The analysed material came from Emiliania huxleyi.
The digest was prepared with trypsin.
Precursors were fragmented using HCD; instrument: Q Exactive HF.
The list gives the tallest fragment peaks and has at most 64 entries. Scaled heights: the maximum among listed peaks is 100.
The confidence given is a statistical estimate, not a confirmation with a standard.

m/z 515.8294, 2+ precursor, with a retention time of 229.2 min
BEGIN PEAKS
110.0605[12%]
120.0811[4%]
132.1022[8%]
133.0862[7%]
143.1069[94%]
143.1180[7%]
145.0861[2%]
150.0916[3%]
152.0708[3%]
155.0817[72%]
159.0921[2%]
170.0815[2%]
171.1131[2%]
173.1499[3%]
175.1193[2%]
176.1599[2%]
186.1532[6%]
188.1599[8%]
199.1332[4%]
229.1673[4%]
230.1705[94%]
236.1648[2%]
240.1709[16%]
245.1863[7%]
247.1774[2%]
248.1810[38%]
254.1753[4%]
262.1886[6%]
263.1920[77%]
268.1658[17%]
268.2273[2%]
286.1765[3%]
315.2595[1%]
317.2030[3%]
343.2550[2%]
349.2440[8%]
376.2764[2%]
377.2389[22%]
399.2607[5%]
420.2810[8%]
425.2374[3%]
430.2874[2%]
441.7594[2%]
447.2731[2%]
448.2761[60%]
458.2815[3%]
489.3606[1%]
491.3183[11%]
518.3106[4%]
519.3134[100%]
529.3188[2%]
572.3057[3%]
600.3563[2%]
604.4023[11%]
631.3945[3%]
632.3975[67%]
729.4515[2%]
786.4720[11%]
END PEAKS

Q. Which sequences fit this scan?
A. [TMT6plex]-FAALPGIL (0.99)

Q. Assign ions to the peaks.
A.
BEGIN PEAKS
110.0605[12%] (?)
120.0811[4%] (imm F)
132.1022[8%] (y1)
133.0862[7%] (?)
143.1069[94%] (?)
143.1180[7%] (?)
145.0861[2%] (?)
150.0916[3%] (?)
152.0708[3%] (?)
155.0817[72%] (?)
159.0921[2%] (?)
170.0815[2%] (?)
171.1131[2%] (?)
173.1499[3%] (?)
175.1193[2%] (?)
176.1599[2%] (?)
186.1532[6%] (?)
188.1599[8%] (?)
199.1332[4%] (?)
229.1673[4%] (?)
230.1705[94%] (tag ion)
236.1648[2%] (?)
240.1709[16%] (?)
245.1863[7%] (y2)
247.1774[2%] (?)
248.1810[38%] (?)
254.1753[4%] (?)
262.1886[6%] (?)
263.1920[77%] (?)
268.1658[17%] (internal LPG)
268.2273[2%] (?)
286.1765[3%] (?)
315.2595[1%] (?)
317.2030[3%] (?)
343.2550[2%] (?)
349.2440[8%] (a1)
376.2764[2%] (?)
377.2389[22%] (b1)
399.2607[5%] (y4)
420.2810[8%] (a2)
425.2374[3%] (?)
430.2874[2%] (?)
441.7594[2%] (?)
447.2731[2%] (?)
448.2761[60%] (b2)
458.2815[3%] (?)
489.3606[1%] (?)
491.3183[11%] (a3)
518.3106[4%] (?)
519.3134[100%] (b3)
529.3188[2%] (?)
572.3057[3%] (?)
600.3563[2%] (?)
604.4023[11%] (a4)
631.3945[3%] (?)
632.3975[67%] (b4)
729.4515[2%] (b5)
786.4720[11%] (b6)
END PEAKS